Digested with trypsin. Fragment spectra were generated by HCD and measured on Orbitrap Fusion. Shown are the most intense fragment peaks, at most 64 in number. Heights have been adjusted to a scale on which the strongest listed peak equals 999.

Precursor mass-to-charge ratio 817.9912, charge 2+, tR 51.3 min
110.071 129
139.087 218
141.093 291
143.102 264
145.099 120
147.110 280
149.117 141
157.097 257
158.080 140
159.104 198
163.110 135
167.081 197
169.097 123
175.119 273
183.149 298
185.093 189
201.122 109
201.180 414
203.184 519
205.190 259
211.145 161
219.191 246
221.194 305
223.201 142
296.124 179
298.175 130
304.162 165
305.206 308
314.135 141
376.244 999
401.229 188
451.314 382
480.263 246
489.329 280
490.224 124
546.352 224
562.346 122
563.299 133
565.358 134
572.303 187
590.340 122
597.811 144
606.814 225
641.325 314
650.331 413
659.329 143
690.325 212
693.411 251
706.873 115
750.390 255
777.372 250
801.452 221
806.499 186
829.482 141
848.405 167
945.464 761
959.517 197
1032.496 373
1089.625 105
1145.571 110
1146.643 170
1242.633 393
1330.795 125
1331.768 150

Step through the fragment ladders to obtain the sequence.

Charge 2+ and m/z 817.9912 put the neutral mass of the precursor at 1633.968 Da.

Reading from the C-terminal end, the y series starts at water plus a proton (19.018):
y1 451.314: +432.296 = K(+304.21)
y2 565.358: +114.044 = N
y3 693.411: +128.053 = Q
y4 806.499: +113.088 = L/I
y6 1089.625: +283.126 = a gap (could be P + W, in either order)
y7 1146.643: +57.018 = G
Gap from the last y ion to MH+: 488.33 = a gap (could be A + L/I, after taking off the terminal +304.21, in either order)

We read the b series from the N-terminus, starting from a proton (1.007):
b1 376.244: +375.237 = A with the terminal +304.21
b2 489.329: +113.085 = L/I
b3 546.352: +57.023 = G
b5 829.482: +283.130 = a gap (could be P + W, in either order)

Sequence with mass gaps: (itraq8)-ALG{283.130}LQNK(itraq8). Leu and Ile weigh the same, so both are written L.

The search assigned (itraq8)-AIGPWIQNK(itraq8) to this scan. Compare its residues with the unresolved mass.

283.130: PW, 283.132 by calculation
Its calculated mass is 1633.977 Da, and the precursor gives 1633.968.

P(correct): 99%
Interpreted peaks: [(376.244, "b1"), (451.314, "y1"), (489.329, "b2"), (693.411, "y3"), (546.352, "b3"), (806.499, "y4"), (1146.643, "y7"), (829.482, "b5"), (565.358, "y2"), (1089.625, "y6")]